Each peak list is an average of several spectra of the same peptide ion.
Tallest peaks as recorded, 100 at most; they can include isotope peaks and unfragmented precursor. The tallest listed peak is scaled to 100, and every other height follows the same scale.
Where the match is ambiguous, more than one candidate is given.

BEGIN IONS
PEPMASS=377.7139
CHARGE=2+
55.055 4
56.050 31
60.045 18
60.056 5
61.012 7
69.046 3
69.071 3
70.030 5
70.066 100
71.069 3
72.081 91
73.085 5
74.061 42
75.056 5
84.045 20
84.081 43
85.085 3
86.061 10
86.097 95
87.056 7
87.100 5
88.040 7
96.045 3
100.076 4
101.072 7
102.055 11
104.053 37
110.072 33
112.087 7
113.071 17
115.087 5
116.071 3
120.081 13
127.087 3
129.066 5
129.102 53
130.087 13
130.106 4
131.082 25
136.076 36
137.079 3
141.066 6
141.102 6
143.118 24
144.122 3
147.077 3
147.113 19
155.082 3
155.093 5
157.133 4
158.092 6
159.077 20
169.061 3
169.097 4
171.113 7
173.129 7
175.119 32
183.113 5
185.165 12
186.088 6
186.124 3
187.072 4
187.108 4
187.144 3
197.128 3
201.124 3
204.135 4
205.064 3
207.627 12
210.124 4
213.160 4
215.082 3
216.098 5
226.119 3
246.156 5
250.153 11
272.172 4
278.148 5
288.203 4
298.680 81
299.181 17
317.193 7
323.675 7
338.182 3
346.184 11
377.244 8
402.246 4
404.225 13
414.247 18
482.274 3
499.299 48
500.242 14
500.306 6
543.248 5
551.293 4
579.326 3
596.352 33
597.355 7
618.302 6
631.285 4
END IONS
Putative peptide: GTPPNLR, 0.98
Molecular formula: C32H55N11O10
Calculated monoisotopic mass: 753.4133 Da
Share of listed intensity explained: 42%
Protein's organism: Escherichia coli
Stretches of unproven order: G1-T2
Fragment assignments: 70.07 [imm. P]; 71.07 [imm. P+i]; 74.06 [imm. T]; 86.10 [imm. L/I]; 87.06 [imm. N]; 87.10 [imm. L/I+i]; 112.09 [imm. R-NH3]; 131.08 [a2]; 141.07 [b2-H2O]; 158.09 [y1-NH3]; 159.08 [b2]; 175.12 [y1]; 250.15 [y4²⁺]; 288.20 [y2]; 298.68 [y5²⁺]; 299.18 [y5²⁺+i]; 402.25 [y3]; 482.27 [y4-NH3]; 499.30 [y4]; 500.31 [y4+i]; 579.33 [y5-NH3]; 596.35 [y5]; 597.36 [y5+i]

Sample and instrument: The sample was obtained from Escherichia coli. The method of fragmentation was HCD.